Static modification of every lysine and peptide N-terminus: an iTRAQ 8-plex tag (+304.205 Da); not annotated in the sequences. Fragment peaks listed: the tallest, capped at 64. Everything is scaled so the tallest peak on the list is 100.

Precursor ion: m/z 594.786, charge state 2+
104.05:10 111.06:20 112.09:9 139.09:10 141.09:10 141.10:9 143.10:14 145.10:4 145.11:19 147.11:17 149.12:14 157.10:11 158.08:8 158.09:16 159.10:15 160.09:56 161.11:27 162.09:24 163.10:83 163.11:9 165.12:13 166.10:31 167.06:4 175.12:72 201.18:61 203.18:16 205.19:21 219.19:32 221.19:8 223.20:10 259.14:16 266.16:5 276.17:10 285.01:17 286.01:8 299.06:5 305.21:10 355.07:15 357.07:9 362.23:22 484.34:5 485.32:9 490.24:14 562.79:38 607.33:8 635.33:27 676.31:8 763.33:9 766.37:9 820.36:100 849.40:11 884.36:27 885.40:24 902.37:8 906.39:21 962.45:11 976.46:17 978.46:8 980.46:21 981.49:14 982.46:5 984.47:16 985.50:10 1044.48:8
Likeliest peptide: GSGEMM(ox)TR
How sure: very likely, 90%
Not ruled out: GSGEM(ox)MTR (long shot, 5%)
Calculated mass: 1187.5581 Da; Intensity explained: 23%; Measured neutral mass: 1187.557 Da; Residues the ladder does not order: S2-E4
Annotated peaks for the first candidate: imm M 104.05; imm R-NH3 112.09; y1-NH3 158.09; y1 175.12; y2-NH3 259.14; y2 276.17; whole tag 305.21; b1 362.23; y4-CH4SO 490.24; precursor-CH4SO++ 562.79; a4 607.33; b4 635.33; y6-CH4SO 676.31; b5 766.37; b6-CH4SO 849.40

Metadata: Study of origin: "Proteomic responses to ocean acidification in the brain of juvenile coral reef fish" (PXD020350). Sample organism: Acanthochromis polyacanthus. Recorded for this sample: material: whole brain; time: juvenile, 5 weeks old; extract: protein, tryptic peptides, SCX fractionated; mixed channels: control and elevated CO2 (short-term, long-term, inter-generational) for sensitive and tolerant parental phenotypes. Cleavage enzyme: trypsin. The instrument was Q Exactive HF.